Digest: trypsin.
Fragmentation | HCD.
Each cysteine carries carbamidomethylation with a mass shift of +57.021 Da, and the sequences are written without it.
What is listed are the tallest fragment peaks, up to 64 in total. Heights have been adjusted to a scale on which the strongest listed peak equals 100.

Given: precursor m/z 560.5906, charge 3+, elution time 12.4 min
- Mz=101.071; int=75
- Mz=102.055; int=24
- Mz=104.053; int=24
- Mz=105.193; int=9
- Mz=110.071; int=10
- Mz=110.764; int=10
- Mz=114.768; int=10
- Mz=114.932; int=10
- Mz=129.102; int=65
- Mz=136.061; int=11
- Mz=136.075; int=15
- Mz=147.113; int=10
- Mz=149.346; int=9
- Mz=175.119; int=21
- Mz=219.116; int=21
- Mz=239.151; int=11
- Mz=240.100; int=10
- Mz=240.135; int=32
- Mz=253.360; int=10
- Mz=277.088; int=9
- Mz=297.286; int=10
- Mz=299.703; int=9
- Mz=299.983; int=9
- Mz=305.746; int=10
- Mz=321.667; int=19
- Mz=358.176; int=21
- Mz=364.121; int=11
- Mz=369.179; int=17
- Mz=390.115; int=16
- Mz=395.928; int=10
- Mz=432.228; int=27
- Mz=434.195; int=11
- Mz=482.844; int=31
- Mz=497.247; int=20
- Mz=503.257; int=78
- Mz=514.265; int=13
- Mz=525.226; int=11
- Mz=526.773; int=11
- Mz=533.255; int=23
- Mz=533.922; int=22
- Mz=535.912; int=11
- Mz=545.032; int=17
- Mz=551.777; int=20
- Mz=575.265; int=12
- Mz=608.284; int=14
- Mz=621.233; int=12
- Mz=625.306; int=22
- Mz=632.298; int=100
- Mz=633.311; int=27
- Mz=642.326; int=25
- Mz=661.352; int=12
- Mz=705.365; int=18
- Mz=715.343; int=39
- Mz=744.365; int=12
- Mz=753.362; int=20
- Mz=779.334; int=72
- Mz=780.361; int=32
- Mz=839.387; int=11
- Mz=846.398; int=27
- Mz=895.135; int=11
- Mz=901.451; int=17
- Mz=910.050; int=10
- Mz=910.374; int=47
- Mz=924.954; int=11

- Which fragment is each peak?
  - 175.119: y1 +R
- 432.228: y3 +QE
- 503.257: y4 +A
- 632.298: y5 +E
- 779.334: y6 +M[Oxidation]
- 910.374: y7 +M
- 514.265: b4
- 642.326: b5 +Q
- 321.667: b5²⁺
- 239.151: b2-H2O
- 240.135: b2-NH3
- 369.179: b3-NH3
- 625.306: b5-NH3
- 753.362: b6-NH3
- 101.071: a1
- 277.088: internal-M[Oxidation]E
- 102.055: imm. E
- 104.053: imm. M

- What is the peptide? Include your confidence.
  * QKEQQQMM[Oxidation]EAQER: firm, 98%

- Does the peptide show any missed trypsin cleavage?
  1 altogether: after K2.

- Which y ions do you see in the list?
  y1, y3, y4, y5, y6 and y7.

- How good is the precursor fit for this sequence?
  The calculated m/z comes out at 560.5874, for an error of +5.7 ppm.